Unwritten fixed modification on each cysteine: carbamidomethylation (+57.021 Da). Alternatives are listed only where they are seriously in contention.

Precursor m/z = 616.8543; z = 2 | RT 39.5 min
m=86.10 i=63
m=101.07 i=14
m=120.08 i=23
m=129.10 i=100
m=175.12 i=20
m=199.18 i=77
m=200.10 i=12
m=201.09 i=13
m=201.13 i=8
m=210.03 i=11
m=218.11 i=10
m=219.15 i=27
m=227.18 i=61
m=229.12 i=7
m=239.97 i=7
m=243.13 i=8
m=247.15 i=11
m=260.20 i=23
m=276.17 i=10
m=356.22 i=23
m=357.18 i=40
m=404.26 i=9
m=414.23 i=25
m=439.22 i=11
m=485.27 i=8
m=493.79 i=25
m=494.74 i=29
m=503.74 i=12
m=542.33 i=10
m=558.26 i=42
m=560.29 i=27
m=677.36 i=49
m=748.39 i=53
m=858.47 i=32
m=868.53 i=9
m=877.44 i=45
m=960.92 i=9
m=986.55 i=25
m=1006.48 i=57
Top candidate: VFKSTQKPVQA [almost certain, 99%]
Modifications: none
Formula: C56H93N15O16
Calculated monoisotopic mass: 1231.6925 Da
Cleavages seen: 5 of 10
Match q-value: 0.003
Source protein: Large ribosomal subunit protein uL24 (rplX, Q9HWE6)
Protein's organism: Pseudomonas aeruginosa
Order not shown by the fragments: V1-F2, S4-Q6, P8-V9, Q10-A11
Identified fragments: 218.11 -> y2, 414.23 -> y4, 542.33 -> y5, 858.47 -> y8, 986.55 -> y9, 493.79 -> y9²⁺, 247.15 -> b2, 200.10 -> y2-H2O, 201.09 -> y2-NH3, 485.27 -> y9-NH3²⁺, 219.15 -> a2, 101.07 -> imm. Q, 120.08 -> imm. F
Likely interfering peptide: LLEEAGTDKTR [z=2] - 175.12 -> y1, 227.18 -> b2, 356.22 -> b3, 404.26 -> y3, 677.36 -> y6, 748.39 -> y7, 877.44 -> y8, 1006.48 -> y9

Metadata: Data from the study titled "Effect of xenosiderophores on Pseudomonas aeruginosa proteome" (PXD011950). This one is from Pseudomonas aeruginosa PAO1. Cells lysed by sonication; protein precipitated with ammonium acetate in methanol, reduced, alkylated and digested with trypsin; nanoLC-MS/MS on an EASY-nLC 1000 with a Q Exactive Plus, label-free shotgun proteomics. Proteolytic enzyme: trypsin.